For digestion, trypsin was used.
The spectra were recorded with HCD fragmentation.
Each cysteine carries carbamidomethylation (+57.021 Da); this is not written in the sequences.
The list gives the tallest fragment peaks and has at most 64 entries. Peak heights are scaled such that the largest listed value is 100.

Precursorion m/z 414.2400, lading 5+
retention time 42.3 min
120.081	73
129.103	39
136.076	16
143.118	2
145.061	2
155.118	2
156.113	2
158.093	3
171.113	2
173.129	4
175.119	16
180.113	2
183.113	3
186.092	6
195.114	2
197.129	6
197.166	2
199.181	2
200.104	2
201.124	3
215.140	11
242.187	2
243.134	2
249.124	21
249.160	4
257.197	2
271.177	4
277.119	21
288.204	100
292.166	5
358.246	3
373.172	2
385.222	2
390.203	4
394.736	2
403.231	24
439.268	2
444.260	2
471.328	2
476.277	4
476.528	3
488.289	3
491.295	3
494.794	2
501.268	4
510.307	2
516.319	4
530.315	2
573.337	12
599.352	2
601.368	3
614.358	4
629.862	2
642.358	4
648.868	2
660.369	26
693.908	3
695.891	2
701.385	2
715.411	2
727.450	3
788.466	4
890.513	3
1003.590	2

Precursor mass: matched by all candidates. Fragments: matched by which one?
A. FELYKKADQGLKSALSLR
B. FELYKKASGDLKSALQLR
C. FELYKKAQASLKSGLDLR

Candidate C. Matched b and y ions: 6 for A, 6 for B and 14 for C.

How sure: 99%
Peaks accounted for:
- 288.20: y2
- 120.08: imm(F)
- 660.37: y6
- 403.23: y3
- 249.12: a2
- 277.12: b2
- 175.12: y1
- 136.08: imm(Y)
- 573.34: y5
- 215.14: internal EL-CO
- 292.17: internal YK
- 271.18: y2-NH3
- 390.20: b3
- 642.36: y6-H2O
- 173.13: internal SL-CO
- 788.47: y7
- 516.32: y4
- 491.30: internal YKKA
- 183.11: internal SL-H2O
- 158.09: y1-NH3
- 201.12: internal SL
- 693.91: y13²⁺
- 394.74: y7²⁺
- 494.79: y9²⁺
- 242.19: internal LK
- 145.06: internal SG
- 143.12: internal GL-CO
- 243.13: internal EL
- 530.32: y10²⁺
- 171.11: internal GL
- 385.22: y3-H2O
- 695.89: b12-NH3²⁺
- 200.10: internal AQ
- 629.86: y12²⁺
- 373.17: internal SGLD
- 257.20: internal KK